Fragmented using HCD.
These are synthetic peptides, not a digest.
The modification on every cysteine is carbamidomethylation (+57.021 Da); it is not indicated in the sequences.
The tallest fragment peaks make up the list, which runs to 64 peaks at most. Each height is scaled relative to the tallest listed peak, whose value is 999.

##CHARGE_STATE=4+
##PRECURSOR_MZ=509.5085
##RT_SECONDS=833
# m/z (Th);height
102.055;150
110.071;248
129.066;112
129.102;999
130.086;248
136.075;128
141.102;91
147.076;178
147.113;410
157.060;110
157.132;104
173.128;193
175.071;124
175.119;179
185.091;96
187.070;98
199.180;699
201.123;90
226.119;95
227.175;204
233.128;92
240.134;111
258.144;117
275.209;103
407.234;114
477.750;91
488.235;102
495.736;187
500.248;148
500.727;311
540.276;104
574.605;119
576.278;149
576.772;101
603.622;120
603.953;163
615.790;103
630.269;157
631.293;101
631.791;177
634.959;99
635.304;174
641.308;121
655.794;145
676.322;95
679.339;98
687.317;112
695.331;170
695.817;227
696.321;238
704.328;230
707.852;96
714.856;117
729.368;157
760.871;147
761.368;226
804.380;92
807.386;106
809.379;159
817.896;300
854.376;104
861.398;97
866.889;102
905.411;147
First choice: LLSSNIQQHQKQHCGEK (prob. 0.99)
Modified residues: only the fixed ones | Chemical formula: C84H139N29O28S | Cleavages seen: 9 of 16 | Residues whose order the peaks leave open: H9-Q12, H13-E16
Peak assignments: {"102.06": "E immonium", "110.07": "H immonium", "129.10": "y(1)-H2O+", "130.09": "y(1)-NH3+", "147.11": "y(1)+", "199.18": "a(2)+", "227.18": "b(2)+", "258.14": "y(2)-H2O+", "574.61": "y(14)+++", "576.28": "y(9)++", "603.62": "y(15)+++", "603.95": "y(15)+++ iso1", "630.27": "y(5)+", "631.29": "y(10)-H2O++", "631.79": "y(10)-NH3++", "641.31": "y(16)+++", "695.33": "y(11)-H2O++", "695.82": "y(11)-NH3++", "696.32": "y(11)-NH3++ iso1", "704.33": "y(11)++", "760.87": "y(12)++", "761.37": "y(12)++ iso1", "809.38": "y(13)-NH3++", "817.90": "y(13)++", "861.40": "y(14)++"}